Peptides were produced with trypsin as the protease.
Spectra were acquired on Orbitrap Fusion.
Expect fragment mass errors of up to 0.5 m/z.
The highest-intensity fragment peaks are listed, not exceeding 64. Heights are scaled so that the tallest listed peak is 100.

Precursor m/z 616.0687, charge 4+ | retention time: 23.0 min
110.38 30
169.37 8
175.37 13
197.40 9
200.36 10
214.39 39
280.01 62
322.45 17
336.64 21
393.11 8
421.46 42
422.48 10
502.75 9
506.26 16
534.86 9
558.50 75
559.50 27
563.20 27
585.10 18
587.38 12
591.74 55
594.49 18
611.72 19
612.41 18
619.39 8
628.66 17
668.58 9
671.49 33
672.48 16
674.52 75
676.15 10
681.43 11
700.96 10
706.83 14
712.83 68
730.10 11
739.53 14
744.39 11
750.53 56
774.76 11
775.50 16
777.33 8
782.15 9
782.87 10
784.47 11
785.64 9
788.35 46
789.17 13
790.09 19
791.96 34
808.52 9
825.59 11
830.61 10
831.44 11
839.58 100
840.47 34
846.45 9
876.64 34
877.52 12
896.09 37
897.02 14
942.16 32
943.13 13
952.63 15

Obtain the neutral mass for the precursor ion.
2460.246 Da, calculated as (m/z − 1.00728) × 4.

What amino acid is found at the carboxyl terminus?
That is arginine (R).

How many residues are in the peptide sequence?
20 residues.

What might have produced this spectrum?
VNIDHMHRPFTEAEILHVFR
Certainty: high, 99%
Runners-up: none

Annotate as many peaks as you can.
m/z 839.58: b14++
m/z 558.50: y4+
m/z 712.83: y17+++
m/z 280.01: y4++
m/z 750.53: y18+++
m/z 788.35: y19+++
m/z 421.46: y3+
m/z 214.39: b2+
m/z 896.09: b15++
m/z 876.64: y14++
m/z 671.49: y5+
m/z 942.16: y15++
m/z 110.38: Imm-H
m/z 559.50: y4+ M+1
m/z 611.72: parent-H2O++++
m/z 585.10: y14+++
m/z 628.66: y15+++
m/z 322.45: y2+
m/z 672.48: y5+ M+1
m/z 952.63: b16++
m/z 739.53: b12++
m/z 175.37: y1+
m/z 730.10: y12++
m/z 681.43: y11++ or b17+++
m/z 784.47: y6+
m/z 422.48: y3+ M+1
m/z 830.61: b7-NH3+ or b14-H2O++
m/z 393.11: y6++